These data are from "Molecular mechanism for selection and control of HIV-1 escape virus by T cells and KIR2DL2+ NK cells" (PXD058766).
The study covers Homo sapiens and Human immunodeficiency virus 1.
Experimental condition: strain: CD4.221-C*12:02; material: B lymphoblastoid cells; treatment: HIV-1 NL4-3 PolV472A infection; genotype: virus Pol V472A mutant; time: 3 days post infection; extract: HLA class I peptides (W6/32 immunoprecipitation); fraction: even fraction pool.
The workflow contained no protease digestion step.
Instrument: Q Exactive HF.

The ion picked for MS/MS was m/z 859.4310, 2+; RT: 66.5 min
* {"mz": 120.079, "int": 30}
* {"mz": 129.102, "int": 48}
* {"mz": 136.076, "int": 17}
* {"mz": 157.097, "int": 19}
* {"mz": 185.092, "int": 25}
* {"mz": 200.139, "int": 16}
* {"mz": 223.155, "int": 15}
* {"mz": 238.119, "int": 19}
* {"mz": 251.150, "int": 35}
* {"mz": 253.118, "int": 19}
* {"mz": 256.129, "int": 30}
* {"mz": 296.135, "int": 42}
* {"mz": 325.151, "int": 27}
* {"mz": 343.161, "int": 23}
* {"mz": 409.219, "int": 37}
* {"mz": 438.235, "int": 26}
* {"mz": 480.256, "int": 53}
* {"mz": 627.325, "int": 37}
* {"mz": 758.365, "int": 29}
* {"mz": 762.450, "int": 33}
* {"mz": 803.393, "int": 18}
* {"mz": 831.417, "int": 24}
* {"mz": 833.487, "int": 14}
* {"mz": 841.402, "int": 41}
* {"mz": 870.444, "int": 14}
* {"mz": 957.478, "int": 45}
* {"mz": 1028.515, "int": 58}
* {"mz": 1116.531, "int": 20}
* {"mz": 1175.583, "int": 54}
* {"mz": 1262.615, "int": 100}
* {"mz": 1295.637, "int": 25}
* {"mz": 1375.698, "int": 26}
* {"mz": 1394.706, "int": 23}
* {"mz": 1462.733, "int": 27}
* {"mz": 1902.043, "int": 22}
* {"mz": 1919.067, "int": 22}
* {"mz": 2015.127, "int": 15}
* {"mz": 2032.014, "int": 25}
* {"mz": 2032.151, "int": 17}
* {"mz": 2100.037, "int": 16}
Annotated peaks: y2 +SF at 253.118; y7 at 870.444; y8 +S at 957.478; y9 +A at 1028.515; y10 +F at 1175.583; y11 +S at 1262.615; y12 +L at 1375.698; y13 +S at 1462.733; b2 +SP at 185.092; b3 +A at 256.129; b4 +S at 343.161; b12 at 1295.637; b13 +V at 1394.706; b3-H2O at 238.119; b4-H2O at 325.151; b5-H2O at 438.235; a2 at 157.097; immonium F at 120.079; immonium Y at 136.076
Peptide candidates:
  SPASLSFASYRQVASF, probability 0.99
Formula: C78H116N20O24 | Calculated mass: 1716.8471 Da | Backbone bonds with an ion: 11 of 15 | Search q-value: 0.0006 | Source protein: Protein mono-ADP-ribosyltransferase PARP4 (PARP4, Q9UKK3) | Location: 1335-1350 | Observed mass: 1716.847 Da